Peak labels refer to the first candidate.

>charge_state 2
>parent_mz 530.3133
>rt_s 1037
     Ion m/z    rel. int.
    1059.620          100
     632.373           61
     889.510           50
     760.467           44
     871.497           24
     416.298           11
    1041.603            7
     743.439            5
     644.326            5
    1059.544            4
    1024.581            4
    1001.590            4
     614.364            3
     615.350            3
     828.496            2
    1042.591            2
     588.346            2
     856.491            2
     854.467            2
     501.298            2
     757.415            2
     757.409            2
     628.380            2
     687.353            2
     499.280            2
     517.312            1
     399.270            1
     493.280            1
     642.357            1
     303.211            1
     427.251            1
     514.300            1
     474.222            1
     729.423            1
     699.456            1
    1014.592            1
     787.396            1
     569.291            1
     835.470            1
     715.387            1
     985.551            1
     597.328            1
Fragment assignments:
m/z 303.211: y2 +KR
m/z 416.298: y3 +I
m/z 632.373: y5 +TD
m/z 760.467: y6 +K
m/z 889.510: y7 +E
m/z 644.326: b6
m/z 757.409: b7 +I
m/z 399.270: y3-NH3
m/z 514.300: y4-NH3
m/z 614.364: y5-H2O
m/z 615.350: y5-NH3
m/z 743.439: y6-NH3
m/z 871.497: y7-H2O
m/z 1059.620: prec
m/z 474.222: int EKTD
Interpretation: GIEKTDIKR - 0.99
Modifications: none | Elemental formula: C45H82N14O15 | Error: +3.4 ppm | Bonds covered: 5 of 8 | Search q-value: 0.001 | Precursor neutral mass: 1058.612 Da

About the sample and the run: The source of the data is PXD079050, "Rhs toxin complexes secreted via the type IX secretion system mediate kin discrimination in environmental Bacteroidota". Biological source: Chryseobacterium nematophagum. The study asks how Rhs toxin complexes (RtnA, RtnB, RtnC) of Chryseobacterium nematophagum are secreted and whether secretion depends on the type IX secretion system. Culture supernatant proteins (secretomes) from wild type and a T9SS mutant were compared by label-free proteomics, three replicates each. Sample details: material: culture supernatant (secreted proteins); time: overnight culture; extract: TCA precipitation. Peptides were produced with trypsin as the protease. Instrument for these spectra: timsTOF HT.